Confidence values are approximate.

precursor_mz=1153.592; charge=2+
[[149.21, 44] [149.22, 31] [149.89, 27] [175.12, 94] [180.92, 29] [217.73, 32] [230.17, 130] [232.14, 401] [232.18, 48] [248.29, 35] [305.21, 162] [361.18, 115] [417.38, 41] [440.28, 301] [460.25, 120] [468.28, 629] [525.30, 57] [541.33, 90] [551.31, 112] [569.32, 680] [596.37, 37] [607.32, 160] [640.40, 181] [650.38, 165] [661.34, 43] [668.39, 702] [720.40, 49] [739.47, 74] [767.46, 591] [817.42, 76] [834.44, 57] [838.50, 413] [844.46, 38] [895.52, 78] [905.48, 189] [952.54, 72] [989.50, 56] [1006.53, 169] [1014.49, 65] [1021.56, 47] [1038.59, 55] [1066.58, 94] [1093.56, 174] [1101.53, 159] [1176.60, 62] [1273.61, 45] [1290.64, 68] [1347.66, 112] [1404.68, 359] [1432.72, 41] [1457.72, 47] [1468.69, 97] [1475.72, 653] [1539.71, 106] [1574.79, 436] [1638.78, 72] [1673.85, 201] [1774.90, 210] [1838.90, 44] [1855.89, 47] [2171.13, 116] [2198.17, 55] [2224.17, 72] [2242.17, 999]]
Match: [+304.2071]-YTVVAGGNM[+15.9949]STANLFVEGR 99%
Monoisotopic mass: 2305.1697 Da
Share of listed intensity explained: 79%
From protein: Titin (Ttn, A2ASS6)
Observed mass: 2305.169 Da
Residues whose order the peaks leave open: none
Ions assigned: 668.39 -> b3, 569.32 -> b2, 1475.72 -> y15-CH4SO, 468.28 -> b1, 767.46 -> b4, 1574.79 -> y16-CH4SO, 838.50 -> b5, 232.14 -> y2, 1404.68 -> y14-CH4SO, 440.28 -> a1, 1774.90 -> y18-CH4SO, 1673.85 -> y17-CH4SO, 905.48 -> y8, 640.40 -> a3, 1093.56 -> y10, 1006.53 -> y9, 650.38 -> b3-H2O, 305.21 -> whole tag, 607.32 -> y5, 460.25 -> y4, 361.18 -> y3, 551.31 -> b2-H2O, 1347.66 -> y13-CH4SO, 1539.71 -> y15, 1468.69 -> y14, 175.12 -> y1, 1066.58 -> b8, 541.33 -> a2, 895.52 -> b6, 817.42 -> y7-NH3, 739.47 -> a4, 952.54 -> b7, 1638.78 -> y16, 1290.64 -> y12-CH4SO, 1176.60 -> y11-CH4SO, 834.44 -> y7, 989.50 -> y9-NH3, 1038.59 -> a8, 720.40 -> y6, 1838.90 -> y18

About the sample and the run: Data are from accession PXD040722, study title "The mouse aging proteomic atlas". The sample was taken from Mus musculus. Peptides were generated by digestion with trypsin. Note that the instrument was Orbitrap Fusion Lumos.